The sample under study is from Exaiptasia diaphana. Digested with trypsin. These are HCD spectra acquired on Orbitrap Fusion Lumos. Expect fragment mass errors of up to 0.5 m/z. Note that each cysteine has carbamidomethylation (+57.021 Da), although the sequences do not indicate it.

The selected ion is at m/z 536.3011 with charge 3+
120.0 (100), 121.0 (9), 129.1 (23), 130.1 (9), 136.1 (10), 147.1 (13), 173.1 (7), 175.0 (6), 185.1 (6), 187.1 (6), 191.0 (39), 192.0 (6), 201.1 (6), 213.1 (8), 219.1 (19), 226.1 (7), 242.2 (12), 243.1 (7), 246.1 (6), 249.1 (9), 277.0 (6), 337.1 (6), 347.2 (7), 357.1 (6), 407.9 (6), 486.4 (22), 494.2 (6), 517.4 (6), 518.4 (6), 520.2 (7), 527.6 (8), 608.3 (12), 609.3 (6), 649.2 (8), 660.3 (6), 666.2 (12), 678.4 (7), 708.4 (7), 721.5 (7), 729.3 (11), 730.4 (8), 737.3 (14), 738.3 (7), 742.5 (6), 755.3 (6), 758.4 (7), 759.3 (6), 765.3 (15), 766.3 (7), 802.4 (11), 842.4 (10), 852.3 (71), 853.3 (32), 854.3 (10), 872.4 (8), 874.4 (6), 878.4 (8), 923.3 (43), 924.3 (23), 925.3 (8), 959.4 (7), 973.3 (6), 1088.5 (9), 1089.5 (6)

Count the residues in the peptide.
The peptide is 13 residues long.

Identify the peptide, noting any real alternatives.
  FENKPLIVQYEVK (99%)

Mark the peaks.
F immonium at 120.0, y1-H2O at 129.1, Y immonium at 136.1, y1 at 147.1, y2 at 246.1, a2 at 249.1, b2 at 277.0, y4-H2O at 520.2, y5-NH3 at 649.2, y5 at 666.2, b6 at 729.3, y6 at 765.3, y6 M+1 at 766.3, b7 at 842.4, y7 at 878.4, y9 at 1088.5, y9 M+1 at 1089.5

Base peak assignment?
What appears at m/z 120.0 is F immonium, namely the immonium ion of phenylalanine.